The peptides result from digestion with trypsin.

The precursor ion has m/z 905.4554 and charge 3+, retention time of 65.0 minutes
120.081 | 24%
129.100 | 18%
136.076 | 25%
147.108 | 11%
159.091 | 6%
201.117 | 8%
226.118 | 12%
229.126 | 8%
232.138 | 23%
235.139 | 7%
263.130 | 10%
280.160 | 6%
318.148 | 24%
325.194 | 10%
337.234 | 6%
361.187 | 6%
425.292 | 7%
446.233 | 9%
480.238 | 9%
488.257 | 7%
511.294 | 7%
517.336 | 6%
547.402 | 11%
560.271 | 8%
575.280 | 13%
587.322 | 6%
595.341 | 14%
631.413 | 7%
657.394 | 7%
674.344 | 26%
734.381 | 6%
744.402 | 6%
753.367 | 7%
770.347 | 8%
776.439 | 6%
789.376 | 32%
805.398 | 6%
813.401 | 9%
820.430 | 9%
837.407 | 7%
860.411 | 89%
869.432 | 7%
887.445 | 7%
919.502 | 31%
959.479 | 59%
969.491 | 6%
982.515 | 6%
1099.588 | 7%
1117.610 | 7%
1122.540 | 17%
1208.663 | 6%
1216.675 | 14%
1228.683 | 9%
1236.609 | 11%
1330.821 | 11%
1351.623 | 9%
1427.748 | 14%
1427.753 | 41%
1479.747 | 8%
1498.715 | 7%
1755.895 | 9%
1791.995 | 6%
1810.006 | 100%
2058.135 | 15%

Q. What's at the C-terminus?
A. Arginine (R).

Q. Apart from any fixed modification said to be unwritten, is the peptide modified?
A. No, nothing to report.

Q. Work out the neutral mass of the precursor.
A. Computed: 2713.344 Da. Method: (m/z − 1.00728) × 3.

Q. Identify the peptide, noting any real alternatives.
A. GKFPQVYVPTVFDNYVADVEVDGR (confidence 0.99)

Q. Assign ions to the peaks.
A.
860.411,y8
959.479,y9
789.376,y7
919.502,b8
674.344,y6
136.076,imm(Y)
120.081,imm(F)
232.138,y2
1122.540,y10
1216.675,b11
575.280,y5
226.118,internal-PQ
1236.609,y11
480.238,y9 2+
820.430,b7
1351.623,y12
446.233,y4
1755.895,b15
560.271,internal-PTVFD
869.432,b15-H2O 2+
1117.610,b10
1099.588,b10-H2O
587.322,internal-PQVYV

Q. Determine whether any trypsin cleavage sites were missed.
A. The enzyme failed to cut after K2, giving a count of 1.